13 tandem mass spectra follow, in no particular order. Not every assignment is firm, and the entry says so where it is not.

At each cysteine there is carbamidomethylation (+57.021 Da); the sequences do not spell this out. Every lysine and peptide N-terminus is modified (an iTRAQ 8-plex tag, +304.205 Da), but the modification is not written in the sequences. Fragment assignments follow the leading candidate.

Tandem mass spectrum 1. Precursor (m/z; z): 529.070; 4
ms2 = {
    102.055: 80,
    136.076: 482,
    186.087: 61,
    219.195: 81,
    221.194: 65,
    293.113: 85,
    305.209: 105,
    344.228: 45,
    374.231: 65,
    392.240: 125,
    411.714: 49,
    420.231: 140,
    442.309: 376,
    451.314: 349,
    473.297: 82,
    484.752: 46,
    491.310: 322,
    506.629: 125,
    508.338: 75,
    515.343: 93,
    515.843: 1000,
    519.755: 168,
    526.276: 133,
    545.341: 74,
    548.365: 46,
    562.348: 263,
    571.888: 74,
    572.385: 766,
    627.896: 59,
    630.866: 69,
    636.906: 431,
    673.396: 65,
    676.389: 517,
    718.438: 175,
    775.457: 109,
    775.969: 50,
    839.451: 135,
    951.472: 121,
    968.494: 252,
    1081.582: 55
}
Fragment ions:
451.314  y1
442.309  y2²⁺
515.843  y3²⁺
344.228  y3³⁺
572.385  y4²⁺
636.906  y5²⁺
718.438  y6²⁺
775.457  y7²⁺
392.240  b1
491.310  b2
562.348  b3
676.389  b4
839.451  b5
968.494  b6
1081.582  b7
627.896  y5-H2O²⁺
473.297  b2-H2O
951.472  b6-NH3
186.087  internal-AN
293.113  internal-YE
102.055  Imm-E
136.076  Imm-Y
305.209  whole tag
Peptide matches:
1. SVANYEIFKK as its M+2 isotope (prob. 0.99)
Elemental formula: C77[13C]21H159N22[15N]3O25
Backbone bonds with an ion: 9 of 9
Protein: glutamate synthase (ferredoxin) (PHATRDRAFT_56605, B7FPU3)
Order not shown by the fragments: none

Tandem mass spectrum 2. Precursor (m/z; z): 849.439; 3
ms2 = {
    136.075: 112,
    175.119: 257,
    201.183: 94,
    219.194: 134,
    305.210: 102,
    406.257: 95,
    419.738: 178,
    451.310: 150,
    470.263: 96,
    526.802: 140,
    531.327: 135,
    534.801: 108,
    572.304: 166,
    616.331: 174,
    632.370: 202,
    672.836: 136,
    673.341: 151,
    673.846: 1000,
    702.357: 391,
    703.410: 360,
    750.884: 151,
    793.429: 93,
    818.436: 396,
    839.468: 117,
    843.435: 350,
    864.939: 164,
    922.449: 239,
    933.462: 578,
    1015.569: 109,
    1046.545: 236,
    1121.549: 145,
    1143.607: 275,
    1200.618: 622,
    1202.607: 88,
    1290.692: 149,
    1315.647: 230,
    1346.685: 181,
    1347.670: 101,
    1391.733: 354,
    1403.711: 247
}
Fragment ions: -
Peptide matches: no confident match

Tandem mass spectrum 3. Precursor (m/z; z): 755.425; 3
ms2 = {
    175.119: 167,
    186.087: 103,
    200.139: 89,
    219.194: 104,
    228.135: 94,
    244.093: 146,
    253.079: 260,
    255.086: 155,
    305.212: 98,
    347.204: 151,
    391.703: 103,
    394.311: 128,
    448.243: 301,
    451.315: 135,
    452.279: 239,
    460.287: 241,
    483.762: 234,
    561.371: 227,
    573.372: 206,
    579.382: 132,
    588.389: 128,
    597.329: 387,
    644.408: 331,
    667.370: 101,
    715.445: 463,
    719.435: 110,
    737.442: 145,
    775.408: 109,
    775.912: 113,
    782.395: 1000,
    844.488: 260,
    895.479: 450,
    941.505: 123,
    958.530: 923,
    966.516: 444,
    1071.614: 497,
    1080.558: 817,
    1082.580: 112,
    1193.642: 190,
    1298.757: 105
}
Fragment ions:
175.119  y1
347.204  y3
460.287  y4
573.372  y5
644.408  y6
715.445  y7
844.488  y8
958.530  y9
1071.614  y10
1298.757  y12
452.279  b1
667.370  b4
782.395  b5
895.479  b6
966.516  b7
1080.558  b8
1193.642  b9
941.505  y9-NH3
186.087  internal-AN
200.139  internal-NL-CO
228.135  internal-NL
244.093  internal-NE
305.212  whole tag
Peptide matches:
1. FSGADLANLLNEAAILATR (prob. 0.99)
Elemental formula: C93[13C]7H166N27[15N]O31
Backbone bonds with an ion: 15 of 18
Protein: ATP-dependent zinc metalloprotease FtsH (ftsH, A0A6B9XNC3)
Order not shown by the fragments: S2-A4, A17-T18

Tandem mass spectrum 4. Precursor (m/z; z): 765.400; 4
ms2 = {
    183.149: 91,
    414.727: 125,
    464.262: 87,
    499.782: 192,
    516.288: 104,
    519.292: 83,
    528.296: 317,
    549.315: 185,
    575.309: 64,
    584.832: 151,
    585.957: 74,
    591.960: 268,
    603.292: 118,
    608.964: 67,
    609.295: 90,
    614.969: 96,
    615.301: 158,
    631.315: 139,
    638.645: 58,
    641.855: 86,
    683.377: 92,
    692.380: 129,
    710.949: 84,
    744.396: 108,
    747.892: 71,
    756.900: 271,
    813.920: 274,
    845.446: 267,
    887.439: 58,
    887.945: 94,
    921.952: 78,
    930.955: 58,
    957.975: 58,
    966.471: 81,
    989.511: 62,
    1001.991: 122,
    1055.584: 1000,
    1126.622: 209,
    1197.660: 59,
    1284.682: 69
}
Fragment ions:
516.288  y5
631.315  y6
744.396  y7
845.446  y8
1055.584  y10
528.296  y10²⁺
1126.622  y11
1197.660  y12
1284.682  y13
414.727  b5²⁺
464.262  b6²⁺
499.782  b7²⁺
549.315  b8²⁺
584.832  b9²⁺
641.855  b11²⁺
692.380  b12²⁺
756.900  b13²⁺
813.920  b14²⁺
887.439  b15²⁺
930.955  b16²⁺
966.471  b17²⁺
1001.991  b18²⁺
519.292  y10-H2O²⁺
683.377  b12-H2O²⁺
747.892  b13-H2O²⁺
921.952  b16-H2O²⁺
887.945  b15²⁺ iso1
Peptide matches:
1. LGESHVAVAGGTENM[Oxidation]SAAPLTLDGNVAR as its M+1 isotope (prob. 0.99)
Elemental formula: C121[13C]7H213N38[15N]O45S
Backbone bonds with an ion: 17 of 27
Protein: Thiolase N-terminal domain-containing protein (PTTT1_LOCUS10788, A0A8J9X0C4)
Order not shown by the fragments: L1-H5, P19-L20, G24-R28

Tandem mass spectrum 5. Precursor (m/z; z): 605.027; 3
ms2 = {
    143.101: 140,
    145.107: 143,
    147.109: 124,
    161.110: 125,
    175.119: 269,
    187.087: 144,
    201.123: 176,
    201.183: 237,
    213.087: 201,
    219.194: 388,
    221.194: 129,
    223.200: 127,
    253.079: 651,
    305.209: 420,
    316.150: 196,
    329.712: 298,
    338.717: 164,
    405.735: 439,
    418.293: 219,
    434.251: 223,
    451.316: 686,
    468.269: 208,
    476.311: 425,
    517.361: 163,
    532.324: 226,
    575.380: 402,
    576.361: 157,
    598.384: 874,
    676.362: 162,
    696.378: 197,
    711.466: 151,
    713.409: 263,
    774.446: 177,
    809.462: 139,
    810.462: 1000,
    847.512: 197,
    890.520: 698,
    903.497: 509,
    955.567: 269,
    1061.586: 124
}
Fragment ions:
451.316  y1
598.384  y2
711.466  y3
418.293  b1
517.361  b2
903.497  b6
305.209  whole tag
Peptide matches:
1. IVAQ[Deamidated]EGAGALFK (prob. 0.90)
Elemental formula: C69[13C]14H137N19[15N]2O23
Backbone bonds with an ion: 6 of 11
Protein: ADP/ATP translocase (PTTT1_LOCUS19544, A0A8J9X2W8)
Order not shown by the fragments: A3-G6, A7-A9

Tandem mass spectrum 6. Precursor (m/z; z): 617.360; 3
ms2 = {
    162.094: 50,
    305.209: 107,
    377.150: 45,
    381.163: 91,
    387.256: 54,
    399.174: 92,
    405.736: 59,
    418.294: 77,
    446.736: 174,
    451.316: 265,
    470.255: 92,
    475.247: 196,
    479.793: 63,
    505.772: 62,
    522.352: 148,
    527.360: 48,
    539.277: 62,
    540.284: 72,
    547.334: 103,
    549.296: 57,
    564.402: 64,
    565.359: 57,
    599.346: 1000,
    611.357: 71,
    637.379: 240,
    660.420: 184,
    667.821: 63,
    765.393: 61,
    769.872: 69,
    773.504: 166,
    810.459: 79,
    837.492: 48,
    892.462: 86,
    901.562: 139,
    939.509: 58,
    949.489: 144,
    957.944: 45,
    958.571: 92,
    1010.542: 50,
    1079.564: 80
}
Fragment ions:
451.316  y1
522.352  y2
637.379  y3
837.492  y5
418.294  b1
810.459  b5
939.509  b6
1010.542  b7
1079.564  b8-H2O
305.209  whole tag
Peptide matches:
1. LYSAAEASLDAK as its M+3 isotope (prob. 0.99)
Elemental formula: C68[13C]14H135N19[15N]2O26
Backbone bonds with an ion: 7 of 11
Protein: Guanine nucleotide-binding protein subunit beta-like protein (PTTT1_LOCUS21096, A0A8J9X6C7)
Order not shown by the fragments: Y2-A5, S8-L9

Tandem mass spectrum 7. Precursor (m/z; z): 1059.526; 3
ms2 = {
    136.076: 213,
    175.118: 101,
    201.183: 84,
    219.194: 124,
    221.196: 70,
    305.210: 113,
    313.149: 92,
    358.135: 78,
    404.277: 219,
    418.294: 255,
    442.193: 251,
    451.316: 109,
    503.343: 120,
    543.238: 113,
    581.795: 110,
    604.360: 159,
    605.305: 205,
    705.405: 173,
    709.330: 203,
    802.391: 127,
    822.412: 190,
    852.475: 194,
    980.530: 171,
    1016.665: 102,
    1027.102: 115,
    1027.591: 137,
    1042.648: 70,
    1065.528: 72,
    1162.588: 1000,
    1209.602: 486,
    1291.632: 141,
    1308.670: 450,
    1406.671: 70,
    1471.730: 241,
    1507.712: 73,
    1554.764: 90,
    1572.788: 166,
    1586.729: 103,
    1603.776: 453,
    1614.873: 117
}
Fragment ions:
175.118  y1
709.330  y6
822.412  y7
1065.528  y10
1162.588  y11
581.795  y11²⁺
1291.632  y12
1603.776  y15
802.391  y15²⁺
418.294  b1
604.360  b3
705.405  b4
852.475  b5
980.530  b6
1209.602  b8
1308.670  b9
1471.730  b10
1572.788  b11
1586.729  y15-NH3
1554.764  b11-H2O
313.149  internal-PTN
358.135  internal-QND
442.193  internal-PTNE
136.076  Imm-Y
305.210  whole tag
Peptide matches:
1. LGETFQNDVYTPTNEPSGVISCTVSR as its M+1 isotope (prob. 0.98)
Elemental formula: C129[13C]7H215N36[15N]O48S
Backbone bonds with an ion: 15 of 25
Protein: factor independent urate hydroxylase (PTTT1_LOCUS41834, A0A8J9X6U4)
Order not shown by the fragments: G2-E3, N7-D8, P12-N14, S17-V19, S21-S25

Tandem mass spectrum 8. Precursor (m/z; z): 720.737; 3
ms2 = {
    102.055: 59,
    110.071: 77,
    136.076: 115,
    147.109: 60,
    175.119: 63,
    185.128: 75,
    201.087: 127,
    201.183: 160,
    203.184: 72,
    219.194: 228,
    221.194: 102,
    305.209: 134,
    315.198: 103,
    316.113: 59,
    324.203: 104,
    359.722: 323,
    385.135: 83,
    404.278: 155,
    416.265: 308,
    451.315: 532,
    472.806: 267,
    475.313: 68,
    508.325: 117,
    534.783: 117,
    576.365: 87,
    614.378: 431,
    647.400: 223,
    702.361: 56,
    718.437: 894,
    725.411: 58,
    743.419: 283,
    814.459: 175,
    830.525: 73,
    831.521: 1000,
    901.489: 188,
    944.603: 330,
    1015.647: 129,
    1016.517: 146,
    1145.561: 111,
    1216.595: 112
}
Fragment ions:
451.315  y1
614.378  y2
743.419  y3
814.459  y4
901.489  y5
1016.517  y6
1145.561  y7
1216.595  y8
404.278  b1
475.313  b2
576.365  b3
647.400  b4
718.437  b5
831.521  b6
944.603  b7
1015.647  b8
725.411  y3-H2O
185.128  internal-AL
201.087  internal-AE
316.113  internal-AED
102.055  Imm-E
136.076  Imm-Y
305.209  whole tag
Peptide matches:
1. VATAALLAEDSAEYK (prob. 0.99)
Elemental formula: C82[13C]14H158N22[15N]2O31
Backbone bonds with an ion: 14 of 14
Protein: Uncharacterized protein (PHATRDRAFT_45609, B7FY95)
Order not shown by the fragments: none

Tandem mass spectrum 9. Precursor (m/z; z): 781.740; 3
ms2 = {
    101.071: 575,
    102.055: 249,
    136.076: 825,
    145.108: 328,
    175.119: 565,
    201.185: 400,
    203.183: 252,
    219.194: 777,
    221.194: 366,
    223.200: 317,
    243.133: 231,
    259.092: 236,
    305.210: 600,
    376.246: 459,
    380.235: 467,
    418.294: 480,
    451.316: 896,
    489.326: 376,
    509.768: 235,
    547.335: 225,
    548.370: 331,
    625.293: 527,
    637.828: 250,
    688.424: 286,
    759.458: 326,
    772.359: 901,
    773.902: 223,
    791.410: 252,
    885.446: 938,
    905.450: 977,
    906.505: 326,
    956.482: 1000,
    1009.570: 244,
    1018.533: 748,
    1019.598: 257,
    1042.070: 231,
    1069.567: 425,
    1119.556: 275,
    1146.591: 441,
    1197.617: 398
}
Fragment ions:
175.119  y1
625.293  y5
772.359  y6
885.446  y7
956.482  y8
1069.567  y9
1197.617  y10
418.294  b1
547.335  b2
791.410  b4
905.450  b5
1018.533  b6
1146.591  b7
259.092  internal-Q[Deamidated]E
101.071  Imm-Q
102.055  Imm-E
136.076  Imm-Y
305.210  whole tag
Peptide matches:
1. IQ[Deamidated]EDNLQQLALFSEYAR (prob. 0.99)
Elemental formula: C97[13C]7H163N26[15N]O34
Backbone bonds with an ion: 12 of 16
Protein: GB1/RHD3-type G domain-containing protein (PTTT1_LOCUS41176, A0A8J9SD26)
Order not shown by the fragments: E3-D4, S13-A16

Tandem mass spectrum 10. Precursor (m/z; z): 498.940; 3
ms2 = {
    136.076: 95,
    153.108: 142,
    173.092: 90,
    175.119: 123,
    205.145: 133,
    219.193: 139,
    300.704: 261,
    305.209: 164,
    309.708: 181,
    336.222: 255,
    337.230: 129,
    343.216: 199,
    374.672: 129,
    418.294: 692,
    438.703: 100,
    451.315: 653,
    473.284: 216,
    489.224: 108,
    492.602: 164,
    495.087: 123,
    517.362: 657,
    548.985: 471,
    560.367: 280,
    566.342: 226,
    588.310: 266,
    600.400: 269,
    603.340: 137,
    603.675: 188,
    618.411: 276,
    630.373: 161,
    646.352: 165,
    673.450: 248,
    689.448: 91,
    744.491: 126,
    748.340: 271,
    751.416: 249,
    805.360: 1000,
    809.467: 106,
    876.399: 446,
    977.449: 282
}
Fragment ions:
175.119  y1
473.284  y4
588.310  y5
748.340  y6
374.672  y6²⁺
805.360  y7
876.399  y8
438.703  y8²⁺
977.449  y9
489.224  y9²⁺
418.294  b1
517.362  b2
618.411  b3
689.448  b4
600.400  b3-H2O
492.602  precursor-H2O³⁺
173.092  internal-TA
Peptide matches:
1. LVTAGCDNAIR as its M+1 isotope (prob. 0.99)
Elemental formula: C55[13C]7H108N19[15N]O20S
Backbone bonds with an ion: 8 of 10
Protein: Uncharacterized protein (Sec13, B7FQT0)
Order not shown by the fragments: N8-I10

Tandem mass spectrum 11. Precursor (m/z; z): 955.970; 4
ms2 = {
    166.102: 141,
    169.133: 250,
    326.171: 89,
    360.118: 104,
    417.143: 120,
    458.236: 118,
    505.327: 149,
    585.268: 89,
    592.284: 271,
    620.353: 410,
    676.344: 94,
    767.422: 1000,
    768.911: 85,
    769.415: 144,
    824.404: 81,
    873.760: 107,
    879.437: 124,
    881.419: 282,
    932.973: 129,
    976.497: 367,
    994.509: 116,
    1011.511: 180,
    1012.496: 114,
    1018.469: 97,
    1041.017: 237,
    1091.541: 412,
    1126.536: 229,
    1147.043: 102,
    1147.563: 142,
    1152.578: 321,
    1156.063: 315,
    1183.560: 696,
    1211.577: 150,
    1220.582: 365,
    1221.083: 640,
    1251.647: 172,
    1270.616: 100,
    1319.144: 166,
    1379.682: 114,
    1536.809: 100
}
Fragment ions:
458.236  y4
824.404  y8
881.419  y9
994.509  y10
1152.578  y12
1251.647  y13
1536.809  y16
768.911  y16²⁺
932.973  y19²⁺
976.497  y20²⁺
1041.017  y21²⁺
1091.541  y22²⁺
1156.063  y23²⁺
1220.582  y24²⁺
879.437  y26³⁺
505.327  b2
620.353  b3
767.422  b4
1011.511  b6
1126.536  b7
1183.560  b8
1379.682  b10
1147.043  y23-H2O²⁺
1147.563  y23-NH3²⁺
1211.577  y24-H2O²⁺
326.171  internal-PVE
417.143  internal-PM[Oxidation]DG
769.415  y16²⁺ iso1
1221.083  y24²⁺ iso1
Peptide matches:
1. SIDFPM[Oxidation]DGPVEETESNDVTALVSALGSAAHGPER as its M+2 isotope (prob. 0.85)
2. SIDFP[Oxidation]MDGPVEETESNDVTALVSALGSAAHGPER as its M+2 isotope (prob. 0.15)
Elemental formula: C155[13C]7H256N43[15N]O60S
Backbone bonds with an ion: 19 of 33
Protein: Uncharacterized protein (PTTT1_LOCUS15153, A0A8J9T0B6)
Order not shown by the fragments: S1-I2, P5-M6, P9-V10, N16-V18, T19-L21, S23-A24, S27-H30, G31-R34

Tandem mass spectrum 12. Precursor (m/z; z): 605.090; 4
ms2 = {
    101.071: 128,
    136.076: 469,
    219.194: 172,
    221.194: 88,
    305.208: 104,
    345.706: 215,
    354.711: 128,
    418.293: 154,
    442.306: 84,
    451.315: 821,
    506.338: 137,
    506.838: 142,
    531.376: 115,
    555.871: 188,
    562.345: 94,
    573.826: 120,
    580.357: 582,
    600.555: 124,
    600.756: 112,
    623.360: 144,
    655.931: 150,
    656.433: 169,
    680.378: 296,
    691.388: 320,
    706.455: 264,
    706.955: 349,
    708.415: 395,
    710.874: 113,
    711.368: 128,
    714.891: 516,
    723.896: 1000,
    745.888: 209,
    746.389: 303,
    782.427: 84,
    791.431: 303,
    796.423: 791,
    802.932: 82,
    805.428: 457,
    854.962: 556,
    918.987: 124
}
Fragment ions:
451.315  y1
580.357  y2
708.415  y3
354.711  y3²⁺
418.293  b1
531.376  b2
573.826  b7²⁺
623.360  b8²⁺
680.378  b9²⁺
723.896  b10²⁺
805.428  b11²⁺
854.962  b12²⁺
918.987  b13²⁺
562.345  y2-H2O
691.388  y3-NH3
345.706  y3-H2O²⁺
714.891  b10-H2O²⁺
796.423  b11-H2O²⁺
101.071  Imm-Q
136.076  Imm-Y
305.208  whole tag
Peptide matches:
1. LIVDTYHVNSYVQEK as its M+1 isotope (prob. 0.50)
2. LLVDTYHVNSYVQEK as its M+1 isotope (prob. 0.50)

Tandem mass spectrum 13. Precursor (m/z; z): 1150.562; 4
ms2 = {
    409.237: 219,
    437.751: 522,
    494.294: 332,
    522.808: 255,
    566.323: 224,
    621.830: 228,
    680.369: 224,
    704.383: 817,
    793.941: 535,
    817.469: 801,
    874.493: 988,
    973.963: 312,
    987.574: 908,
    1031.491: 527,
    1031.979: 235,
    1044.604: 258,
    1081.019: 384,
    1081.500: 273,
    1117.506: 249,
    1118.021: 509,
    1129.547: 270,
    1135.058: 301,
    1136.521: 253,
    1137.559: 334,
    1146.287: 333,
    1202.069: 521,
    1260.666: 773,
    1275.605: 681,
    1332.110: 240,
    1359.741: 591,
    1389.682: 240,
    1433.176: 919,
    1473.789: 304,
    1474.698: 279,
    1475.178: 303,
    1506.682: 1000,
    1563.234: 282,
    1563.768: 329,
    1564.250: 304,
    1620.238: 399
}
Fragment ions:
1506.682  y23²⁺
987.574  b6
494.294  b6²⁺
1260.666  b9
1332.110  b23²⁺
1389.682  y21-H2O²⁺
1433.176  y22-H2O²⁺
1474.698  y23-CH4SO²⁺
621.830  b9-H2O²⁺
Peptide matches:
1. ELGVRQADSPGGDESSM[Oxidation]SSAEHDDQKVVQFDHVFNR as its M+1 isotope (prob. 0.15)
2. ELGVRQADSP[Oxidation]GGDESSMSSAEHDDQKVVQFDHVFNR as its M+1 isotope (prob. 0.10)
3. other (prob. 0.75)

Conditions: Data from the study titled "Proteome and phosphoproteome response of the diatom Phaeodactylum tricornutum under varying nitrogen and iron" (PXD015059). Organism: Phaeodactylum tricornutum. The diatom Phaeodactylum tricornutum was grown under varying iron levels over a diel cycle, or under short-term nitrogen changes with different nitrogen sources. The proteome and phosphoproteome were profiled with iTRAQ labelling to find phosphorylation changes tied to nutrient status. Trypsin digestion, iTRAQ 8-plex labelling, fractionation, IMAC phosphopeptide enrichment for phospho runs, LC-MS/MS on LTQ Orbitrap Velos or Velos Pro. The protease here was trypsin. Acquired on LTQ Orbitrap Velos.